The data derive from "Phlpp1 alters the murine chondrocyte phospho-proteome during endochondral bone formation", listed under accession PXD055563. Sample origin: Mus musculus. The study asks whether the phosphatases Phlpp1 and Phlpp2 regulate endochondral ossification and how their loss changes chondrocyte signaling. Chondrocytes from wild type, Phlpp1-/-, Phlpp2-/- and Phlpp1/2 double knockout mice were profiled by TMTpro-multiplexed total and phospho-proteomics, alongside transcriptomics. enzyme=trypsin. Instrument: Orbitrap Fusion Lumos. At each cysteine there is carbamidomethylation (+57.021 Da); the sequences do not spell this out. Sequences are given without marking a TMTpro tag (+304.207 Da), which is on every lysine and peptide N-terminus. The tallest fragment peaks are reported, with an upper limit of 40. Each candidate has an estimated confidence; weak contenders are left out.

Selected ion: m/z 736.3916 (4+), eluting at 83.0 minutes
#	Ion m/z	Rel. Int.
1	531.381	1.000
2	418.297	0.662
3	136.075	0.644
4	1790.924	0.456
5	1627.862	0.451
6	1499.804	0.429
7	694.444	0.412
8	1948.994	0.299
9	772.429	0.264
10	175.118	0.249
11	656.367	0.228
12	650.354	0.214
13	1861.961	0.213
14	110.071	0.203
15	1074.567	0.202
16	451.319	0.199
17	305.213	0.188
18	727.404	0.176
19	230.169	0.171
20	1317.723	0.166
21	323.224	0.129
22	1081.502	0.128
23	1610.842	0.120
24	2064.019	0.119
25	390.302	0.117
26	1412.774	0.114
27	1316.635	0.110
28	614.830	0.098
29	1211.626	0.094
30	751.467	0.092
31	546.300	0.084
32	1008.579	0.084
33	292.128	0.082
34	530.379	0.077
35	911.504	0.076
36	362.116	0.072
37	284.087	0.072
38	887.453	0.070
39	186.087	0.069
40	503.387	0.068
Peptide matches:
1) LIYGQDSAYQSIAHYRPISNVSR [confident]
Modifications: only the fixed ones
Elemental formula: C125[13C]7H205N35[15N]2O39
Calculated monoisotopic mass: 2941.5371 Da
Error: +0.1 ppm
Matched intensity: 81%
Marked peaks:
531.381 b2
418.297 b1
136.075 imm(Y)
1790.924 y15
1627.862 y14
1499.804 y13
694.444 b3
1948.994 y17
772.429 y7
175.118 y1
650.354 y11^2+
1861.961 y16
110.071 imm(H)
1074.567 y9-NH3
305.213 whole tag
1610.842 y14-NH3
2064.019 y18
390.302 a1
1412.774 y12
614.830 y10^2+
1211.626 y10-NH3
751.467 b4
546.300 y9^2+
292.128 internal YQ
911.504 y8-NH3
887.453 y15-NH3^2+
186.087 internal GQ
503.387 a2